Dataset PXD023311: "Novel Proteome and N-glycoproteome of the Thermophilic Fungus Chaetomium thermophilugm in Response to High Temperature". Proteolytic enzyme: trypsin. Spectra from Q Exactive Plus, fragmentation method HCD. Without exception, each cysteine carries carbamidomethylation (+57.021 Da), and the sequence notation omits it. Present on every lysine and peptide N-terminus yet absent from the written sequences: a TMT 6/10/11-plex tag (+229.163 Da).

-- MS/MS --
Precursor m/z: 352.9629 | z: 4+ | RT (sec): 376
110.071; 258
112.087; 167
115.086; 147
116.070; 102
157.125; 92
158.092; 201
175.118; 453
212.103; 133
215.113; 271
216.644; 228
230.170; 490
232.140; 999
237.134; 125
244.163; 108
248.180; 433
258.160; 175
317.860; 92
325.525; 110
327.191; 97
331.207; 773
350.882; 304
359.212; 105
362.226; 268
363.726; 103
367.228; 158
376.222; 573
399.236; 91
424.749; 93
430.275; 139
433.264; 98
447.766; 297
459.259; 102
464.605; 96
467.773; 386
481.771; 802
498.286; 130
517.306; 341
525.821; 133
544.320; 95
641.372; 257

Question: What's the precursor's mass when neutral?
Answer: 1407.822 Da, where the mass equals 4 times (m/z − 1.00728).

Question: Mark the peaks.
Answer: 175.12 -> y1 +R, 232.14 -> y2 +G, 331.21 -> y3 +V, 430.28 -> y4 +V, 544.32 -> y5 +N, 641.37 -> y6 +P, 399.24 -> y7++ +R, 447.77 -> y8++ +P, 525.82 -> y9++ +R, 350.88 -> y9+++, 359.21 -> b1 +E, 258.16 -> b2++ +R, 433.26 -> b5++ +PRP, 327.19 -> b6+++ +N, 158.09 -> y1-NH3, 215.11 -> y2-NH3, 517.31 -> y9-NH3++, 498.29 -> b2-NH3, 376.22 -> b4-NH3++, 424.75 -> b5-NH3++, 481.77 -> b6-NH3++, 212.10 -> internal-PN, 112.09 -> immonium R-NH3, 230.17 -> intact tag

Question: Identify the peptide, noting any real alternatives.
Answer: ERPRPNVVGR
Confidence: 0.99

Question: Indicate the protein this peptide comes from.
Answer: ribose-phosphate diphosphokinase (CTHT_0035470, G0S6S9, Chaetomium thermophilum), residues 220 to 229.

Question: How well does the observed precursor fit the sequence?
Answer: The error is -2.6 ppm relative to the theoretical m/z of 352.9638.